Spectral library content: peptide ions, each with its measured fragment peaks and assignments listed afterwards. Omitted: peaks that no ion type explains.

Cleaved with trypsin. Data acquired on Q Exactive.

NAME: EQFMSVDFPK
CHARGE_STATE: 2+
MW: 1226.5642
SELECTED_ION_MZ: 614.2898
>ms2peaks
(101.071,0.08) (immonium Q)
(102.055,0.27) (a1)
(104.053,0.09) (immonium M)
(120.081,1.00) (immonium F)
(129.102,0.41) (y1-H2O)
(147.113,0.10) (y1)
(240.098,0.34) (b2-H2O)
(244.165,0.40) (y2)
(258.108,0.11) (b2)
(387.166,0.29) (b3-H2O)
(391.233,0.10) (y3)
(692.363,0.30) (y6)
(970.470,0.12) (y8)
ID confidence: almost certain, 99%